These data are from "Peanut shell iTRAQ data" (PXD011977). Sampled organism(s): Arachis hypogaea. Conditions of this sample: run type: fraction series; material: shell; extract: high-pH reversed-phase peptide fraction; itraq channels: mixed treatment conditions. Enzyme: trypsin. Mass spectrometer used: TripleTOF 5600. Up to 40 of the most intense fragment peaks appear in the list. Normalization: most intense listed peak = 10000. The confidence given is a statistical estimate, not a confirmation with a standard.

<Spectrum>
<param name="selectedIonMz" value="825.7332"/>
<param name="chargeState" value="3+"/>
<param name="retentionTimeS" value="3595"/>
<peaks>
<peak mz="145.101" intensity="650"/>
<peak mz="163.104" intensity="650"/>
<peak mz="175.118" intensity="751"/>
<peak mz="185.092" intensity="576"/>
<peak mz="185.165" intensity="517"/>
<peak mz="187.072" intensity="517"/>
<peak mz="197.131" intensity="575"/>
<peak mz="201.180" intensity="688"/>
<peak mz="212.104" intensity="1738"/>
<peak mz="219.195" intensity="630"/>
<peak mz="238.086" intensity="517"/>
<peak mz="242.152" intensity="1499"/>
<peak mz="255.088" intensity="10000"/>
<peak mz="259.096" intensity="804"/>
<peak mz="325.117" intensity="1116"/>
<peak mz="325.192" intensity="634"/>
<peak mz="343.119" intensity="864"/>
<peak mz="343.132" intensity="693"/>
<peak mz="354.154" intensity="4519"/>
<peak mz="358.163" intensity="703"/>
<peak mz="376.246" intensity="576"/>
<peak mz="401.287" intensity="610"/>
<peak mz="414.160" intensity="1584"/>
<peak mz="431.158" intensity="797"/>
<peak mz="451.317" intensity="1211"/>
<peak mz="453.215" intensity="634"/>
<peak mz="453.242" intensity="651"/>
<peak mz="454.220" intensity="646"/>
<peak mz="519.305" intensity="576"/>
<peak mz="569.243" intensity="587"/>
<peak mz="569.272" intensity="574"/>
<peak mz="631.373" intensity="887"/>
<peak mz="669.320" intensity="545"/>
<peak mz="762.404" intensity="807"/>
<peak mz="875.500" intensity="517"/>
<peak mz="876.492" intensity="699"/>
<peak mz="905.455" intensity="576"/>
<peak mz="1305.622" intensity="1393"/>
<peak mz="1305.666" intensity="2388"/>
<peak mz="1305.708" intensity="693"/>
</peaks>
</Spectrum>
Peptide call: (ac)-GSSSAAPNLEDVPSMDLMTELLR
Estimated confidence: 90%
Other possibilities: none in contention
PTMs: acetylation on the N-terminus
Molecular formula: C103H171N27O39S2
Precursor error: +4.4 ppm
Share of listed intensity explained: 20%
Protein match: adenylate kinase (Ahy_A01g002415, A0A445ER63)
Protein's organism: Arachis hypogaea
Measured neutral mass: 2474.178 Da
Labelled peaks:
175.12,y1 +R
401.29,y3 +LL
631.37,y5 +TE
762.40,y6 +M
875.50,y7 +L
1305.67,y11
187.07,b2 +(ac)-GS
343.12,b4-H2O
414.16,b5-H2O